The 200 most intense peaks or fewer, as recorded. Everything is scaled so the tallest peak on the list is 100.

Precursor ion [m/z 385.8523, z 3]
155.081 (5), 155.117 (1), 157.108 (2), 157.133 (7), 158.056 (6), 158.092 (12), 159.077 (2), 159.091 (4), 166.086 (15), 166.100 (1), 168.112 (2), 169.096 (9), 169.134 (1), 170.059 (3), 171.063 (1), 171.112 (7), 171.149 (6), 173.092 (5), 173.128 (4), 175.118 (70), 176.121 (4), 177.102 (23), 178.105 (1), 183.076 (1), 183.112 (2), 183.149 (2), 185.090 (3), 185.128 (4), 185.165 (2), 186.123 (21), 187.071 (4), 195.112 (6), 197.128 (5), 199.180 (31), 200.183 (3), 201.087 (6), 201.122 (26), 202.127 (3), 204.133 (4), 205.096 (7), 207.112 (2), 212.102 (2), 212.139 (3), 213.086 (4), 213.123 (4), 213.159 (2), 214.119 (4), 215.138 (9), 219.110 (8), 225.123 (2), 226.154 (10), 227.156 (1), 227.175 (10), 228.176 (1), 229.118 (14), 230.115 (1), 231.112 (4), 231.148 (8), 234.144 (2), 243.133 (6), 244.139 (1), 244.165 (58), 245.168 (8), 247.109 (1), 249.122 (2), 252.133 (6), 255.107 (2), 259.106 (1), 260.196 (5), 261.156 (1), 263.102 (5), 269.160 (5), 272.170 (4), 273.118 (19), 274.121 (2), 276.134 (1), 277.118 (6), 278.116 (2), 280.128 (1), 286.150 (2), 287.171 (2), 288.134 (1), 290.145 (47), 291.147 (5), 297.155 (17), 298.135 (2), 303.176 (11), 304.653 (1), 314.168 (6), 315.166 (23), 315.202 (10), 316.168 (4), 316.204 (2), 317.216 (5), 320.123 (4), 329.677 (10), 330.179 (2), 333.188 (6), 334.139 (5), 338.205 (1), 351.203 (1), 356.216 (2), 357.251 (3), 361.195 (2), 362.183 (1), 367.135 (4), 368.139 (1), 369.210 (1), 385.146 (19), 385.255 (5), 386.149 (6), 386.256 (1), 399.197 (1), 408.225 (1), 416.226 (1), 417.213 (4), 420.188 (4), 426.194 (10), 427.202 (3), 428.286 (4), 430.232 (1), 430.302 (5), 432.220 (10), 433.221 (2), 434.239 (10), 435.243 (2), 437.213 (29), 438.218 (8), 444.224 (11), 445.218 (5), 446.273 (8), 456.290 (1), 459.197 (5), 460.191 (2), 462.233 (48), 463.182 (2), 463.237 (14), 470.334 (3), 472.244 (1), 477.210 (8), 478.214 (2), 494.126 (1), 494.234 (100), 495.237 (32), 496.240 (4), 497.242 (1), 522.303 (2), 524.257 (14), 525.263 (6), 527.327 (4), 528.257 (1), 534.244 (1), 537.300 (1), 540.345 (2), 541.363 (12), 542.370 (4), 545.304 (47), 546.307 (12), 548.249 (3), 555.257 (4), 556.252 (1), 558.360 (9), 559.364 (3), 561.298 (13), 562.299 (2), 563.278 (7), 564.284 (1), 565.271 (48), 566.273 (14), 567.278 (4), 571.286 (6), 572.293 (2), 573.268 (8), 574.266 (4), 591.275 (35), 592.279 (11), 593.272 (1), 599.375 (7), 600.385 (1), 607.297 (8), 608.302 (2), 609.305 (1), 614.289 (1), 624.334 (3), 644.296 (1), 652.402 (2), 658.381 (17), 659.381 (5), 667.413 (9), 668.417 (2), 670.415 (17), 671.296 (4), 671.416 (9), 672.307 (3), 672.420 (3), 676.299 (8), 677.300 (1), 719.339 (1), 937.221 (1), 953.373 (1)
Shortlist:
1. KGEFEAGFDR (near certain, 99%)
Precursor error: -0.5 ppm; Explained intensity: 50%; Cleavages seen: 8 of 9; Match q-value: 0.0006
Peak annotations: 157.108 y1-H2O, 158.092 y1-NH3, 159.077 internal GE-CO, 168.112 b2-H2O, 169.096 b2-NH3, 173.092 internal EA-CO, 175.118 y1, 176.121 y1 iso1, 177.102 internal GF-CO, 178.105 internal GF-CO iso1, 183.076 internal EA-H2O, 186.123 b2, 187.071 internal GE, 201.087 internal EA, 205.096 internal GF, 219.110 y3(2+), 249.122 internal EF-CO, 259.106 internal EF-H2O, 263.102 internal FD, 273.118 y2-NH3, 274.121 y2-NH3 iso1, 276.134 internal AGF, 277.118 internal EF, 287.171 a3, 290.145 y2, 291.147 y2 iso1, 297.155 b3-H2O, 298.135 b3-NH3, 315.166 b3, 316.168 b3 iso1, 320.123 internal GFD, 334.139 internal GEF, 420.188 y3-NH3, 434.239 a4, 435.243 a4 iso1, 437.213 y3, 438.218 y3 iso1, 444.224 b4-H2O, 462.233 b4, 463.182 internal GEFE, 463.237 b4 iso1, 477.210 y4-NH3, 478.214 y4-NH3 iso1, 494.234 y4, 495.237 y4 iso1, 496.240 y4 iso2, 497.242 y4 iso3, 548.249 y5-NH3, 563.278 a5, 564.284 a5 iso1, 565.271 y5, 566.273 y5 iso1, 567.278 y5 iso2, 573.268 b5-H2O, 574.266 b5-H2O iso1, 591.275 b5, 592.279 b5 iso1, 644.296 b6-H2O, 676.299 y6-H2O, 677.300 y6-H2O iso1, 719.339 b7

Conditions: Protease: trypsin. Fragment spectra were generated by HCD and measured on Q Exactive.